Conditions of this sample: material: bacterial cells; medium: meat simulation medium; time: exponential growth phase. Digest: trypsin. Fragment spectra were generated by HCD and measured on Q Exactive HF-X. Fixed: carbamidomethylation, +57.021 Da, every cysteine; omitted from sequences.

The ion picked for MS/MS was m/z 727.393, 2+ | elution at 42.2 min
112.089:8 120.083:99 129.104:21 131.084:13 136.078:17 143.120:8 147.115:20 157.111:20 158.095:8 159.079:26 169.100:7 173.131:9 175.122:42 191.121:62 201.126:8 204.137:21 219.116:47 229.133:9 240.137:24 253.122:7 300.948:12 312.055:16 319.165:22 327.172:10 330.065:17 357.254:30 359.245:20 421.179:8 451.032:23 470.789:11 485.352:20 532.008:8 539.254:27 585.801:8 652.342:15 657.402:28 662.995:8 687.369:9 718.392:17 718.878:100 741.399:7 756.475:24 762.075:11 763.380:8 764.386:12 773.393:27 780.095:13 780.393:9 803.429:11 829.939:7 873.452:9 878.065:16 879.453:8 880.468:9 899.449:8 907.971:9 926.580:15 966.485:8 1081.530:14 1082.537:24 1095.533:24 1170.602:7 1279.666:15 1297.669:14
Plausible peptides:
  RQSNVAFYEIAR (prob. 90%)
Molecular formula: C64H100N20O19; Calculated mass: 1452.7474 Da; Intensity explained: 34%; Organism: Brochothrix thermosphacta; Neutral mass: 1452.771 Da
Peak identities:
175.122: y1
359.245: y3
1297.669: y11
803.429: b7
966.485: b8
1095.533: b9
1279.666: b11
157.111: y1-18
158.095: y1-17
229.133: y2-17
718.392: prec-18^2
718.878: prec-17^2
112.089: immonium R-17
120.083: immonium F
136.078: immonium Y